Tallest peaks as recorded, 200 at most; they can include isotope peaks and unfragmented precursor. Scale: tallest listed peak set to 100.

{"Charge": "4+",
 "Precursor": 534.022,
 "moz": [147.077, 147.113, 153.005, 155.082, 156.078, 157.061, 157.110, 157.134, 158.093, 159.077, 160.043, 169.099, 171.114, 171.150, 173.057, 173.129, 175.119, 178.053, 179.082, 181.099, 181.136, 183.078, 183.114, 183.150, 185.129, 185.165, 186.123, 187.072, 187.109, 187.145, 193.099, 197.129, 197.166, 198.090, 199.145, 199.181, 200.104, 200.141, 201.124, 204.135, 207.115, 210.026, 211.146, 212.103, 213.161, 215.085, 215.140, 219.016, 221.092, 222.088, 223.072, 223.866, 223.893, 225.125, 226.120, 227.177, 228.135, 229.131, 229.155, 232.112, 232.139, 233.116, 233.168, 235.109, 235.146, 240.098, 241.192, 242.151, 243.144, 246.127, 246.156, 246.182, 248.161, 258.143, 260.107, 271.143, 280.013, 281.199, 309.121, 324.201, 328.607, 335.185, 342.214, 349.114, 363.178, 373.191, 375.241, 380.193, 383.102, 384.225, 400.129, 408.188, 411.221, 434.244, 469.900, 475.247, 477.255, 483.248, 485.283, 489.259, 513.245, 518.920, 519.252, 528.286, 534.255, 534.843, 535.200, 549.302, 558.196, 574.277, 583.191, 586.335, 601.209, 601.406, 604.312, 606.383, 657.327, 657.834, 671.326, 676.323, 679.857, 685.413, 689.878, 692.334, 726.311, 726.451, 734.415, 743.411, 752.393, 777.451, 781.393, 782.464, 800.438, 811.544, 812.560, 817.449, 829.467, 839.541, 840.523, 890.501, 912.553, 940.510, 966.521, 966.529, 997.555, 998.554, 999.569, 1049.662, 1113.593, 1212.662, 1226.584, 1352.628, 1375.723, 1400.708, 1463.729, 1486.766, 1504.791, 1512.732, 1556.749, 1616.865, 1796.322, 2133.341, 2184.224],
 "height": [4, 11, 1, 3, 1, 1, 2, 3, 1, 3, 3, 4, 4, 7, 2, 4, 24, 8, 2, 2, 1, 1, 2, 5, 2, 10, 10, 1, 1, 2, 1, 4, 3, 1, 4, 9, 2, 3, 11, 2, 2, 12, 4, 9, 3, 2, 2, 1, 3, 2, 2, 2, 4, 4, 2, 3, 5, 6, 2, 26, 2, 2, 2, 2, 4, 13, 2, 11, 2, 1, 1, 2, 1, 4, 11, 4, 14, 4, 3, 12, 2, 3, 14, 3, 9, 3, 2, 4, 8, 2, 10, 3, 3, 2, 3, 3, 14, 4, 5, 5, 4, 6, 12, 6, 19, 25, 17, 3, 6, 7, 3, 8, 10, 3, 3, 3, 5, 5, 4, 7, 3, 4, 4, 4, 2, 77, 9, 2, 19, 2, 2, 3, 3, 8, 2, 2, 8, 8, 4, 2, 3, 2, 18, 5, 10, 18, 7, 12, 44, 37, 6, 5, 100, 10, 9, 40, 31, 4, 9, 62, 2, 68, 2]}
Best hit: EQC[Carbamidomethyl]VLQYVFHSRPNLSR
Confidence in the match: very strong, 99%
Mods: carbamidomethylation on C3; Formula: C93H145N29O27S; Theoretical neutral mass: 2132.0585 Da; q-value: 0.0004; Protein match: DNA-directed RNA polymerase I subunit RPA190 (RPA190, P10964); Location: 331-347; Precursor neutral mass: 2132.059 Da
Annotated peaks: y1 +R = 175.119, y3 +LS = 375.241, y5 +PN = 586.335, y7 +SR = 829.467, y8 +H = 966.521, y9 +F = 1113.593, y10 +V = 1212.662, y11 +Y = 1375.723, y12(2+) +Q = 752.393, y13 +L = 1616.865, y1-H2O = 157.110, y1-NH3 = 158.093, y8-NH3(2+) = 475.247, y11-NH3(2+) = 679.857, y12-NH3 = 1486.766, b2-H2O = 240.098, b3-H2O = 400.129, C[Carbamidomethyl]VL internal = 373.191

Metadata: Species in the dataset: Chlamydomonas reinhardtii and Saccharomyces cerevisiae. Yeast grown in full glucose medium, glass-bead lysis, GFP-Trap pull-down, on-bead trypsin digest, C18 stage tips; 30 cm C18 column, 90 min gradient, Q Exactive HF, data-dependent top15 HCD. Conditions of this sample: material: cell lysate; medium: full medium with 2% glucose; extract: GFP-Trap co-immunoprecipitation, on-bead tryptic digest. Protease for the digest: trypsin. Spectra from Q Exactive HF. The peak lists were processed by MaxQuant, which moves fragments of known charge to their 1+ m/z.